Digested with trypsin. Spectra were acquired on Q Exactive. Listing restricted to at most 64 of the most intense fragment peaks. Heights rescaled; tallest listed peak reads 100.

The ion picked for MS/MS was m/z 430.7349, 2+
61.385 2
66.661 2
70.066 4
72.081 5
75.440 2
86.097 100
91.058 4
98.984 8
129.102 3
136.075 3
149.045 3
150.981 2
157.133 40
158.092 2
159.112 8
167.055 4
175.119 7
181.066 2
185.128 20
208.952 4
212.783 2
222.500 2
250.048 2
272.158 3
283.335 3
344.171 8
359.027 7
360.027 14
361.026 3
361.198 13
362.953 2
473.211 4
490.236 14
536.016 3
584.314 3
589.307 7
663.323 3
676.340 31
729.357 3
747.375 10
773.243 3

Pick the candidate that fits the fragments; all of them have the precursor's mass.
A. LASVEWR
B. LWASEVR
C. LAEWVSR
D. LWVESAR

Candidate A. Counting the matched b and y ions gives 8 for A, 2 for B, 4 for C and 2 for D.

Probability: 0.99
Marked peaks:
imm L/I	86.097
a2	157.133
y5	676.340
b2	185.128
y3	490.236
y2	361.198
y6	747.375
y2-17	344.171
y1	175.119
y4	589.307
imm V	72.081
y3-17	473.211
y6-18	729.357
b3	272.158
y1-17	158.092